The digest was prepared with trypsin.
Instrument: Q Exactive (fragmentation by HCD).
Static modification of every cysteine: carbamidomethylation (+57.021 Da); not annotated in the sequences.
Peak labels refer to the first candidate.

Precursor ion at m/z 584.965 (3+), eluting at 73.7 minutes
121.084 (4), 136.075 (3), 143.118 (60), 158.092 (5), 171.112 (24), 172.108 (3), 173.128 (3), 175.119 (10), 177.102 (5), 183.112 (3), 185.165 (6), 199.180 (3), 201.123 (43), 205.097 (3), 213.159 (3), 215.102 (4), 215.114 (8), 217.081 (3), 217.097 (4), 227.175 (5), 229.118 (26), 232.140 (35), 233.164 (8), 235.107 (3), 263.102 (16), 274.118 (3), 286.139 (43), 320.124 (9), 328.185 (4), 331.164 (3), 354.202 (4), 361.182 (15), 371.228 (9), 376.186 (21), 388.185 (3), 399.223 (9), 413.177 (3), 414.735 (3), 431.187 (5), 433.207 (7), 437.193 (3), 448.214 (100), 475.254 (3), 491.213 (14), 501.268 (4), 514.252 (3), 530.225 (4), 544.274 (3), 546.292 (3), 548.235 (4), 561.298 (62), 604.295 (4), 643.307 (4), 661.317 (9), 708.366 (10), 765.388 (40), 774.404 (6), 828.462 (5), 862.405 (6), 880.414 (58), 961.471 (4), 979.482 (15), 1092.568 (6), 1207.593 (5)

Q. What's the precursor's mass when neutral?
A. 1751.873 Da. Working: subtract the proton mass 1.00728 from the m/z, then multiply by 3.

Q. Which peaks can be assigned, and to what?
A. y4 at 448.214, y5 at 561.298, a2 at 143.118, y8 at 880.414, internal IS at 201.123, b3 at 286.139, y7 at 765.388, y2 at 232.140, internal ID at 229.118, b2 at 171.112, internal DIF at 376.186, internal FD at 263.102, y3 at 361.182, y9 at 979.482, internal DIFD at 491.213, y6 at 708.366, y1 at 175.119, b4 at 399.223, internal DGF at 320.124, b6 at 661.317, a4 at 371.228, y2-NH3 at 215.114, internal DGFI at 433.207, internal LV-CO at 185.165, b7 at 774.404, y10 at 1092.568, y8-H2O at 862.405, y4-NH3 at 431.187, y11 at 1207.593, y1-NH3 at 158.092, internal GF-CO at 177.102, b6-H2O at 643.307, y9-H2O at 961.471, internal DLV at 328.185, y11^2 at 604.295, internal VD at 215.102, b5 at 546.292, internal SE at 217.081, internal GF at 205.097, y5-NH3 at 544.274, internal FD-CO at 235.107, internal IS-H2O at 183.112, internal LV at 213.159, internal IS-CO at 173.128, internal FDLV at 475.254

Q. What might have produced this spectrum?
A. GIDIFDLVDGFISEGR
Match confidence: almost certain, 99%
Also possible: none found

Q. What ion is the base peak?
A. Peak at m/z 448.214, assigned y4: the last 4 residues (SEGR), charge 1+.

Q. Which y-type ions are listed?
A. y1, y2, y3, y4, y5, y6, y7, y8, y9, y10 and y11.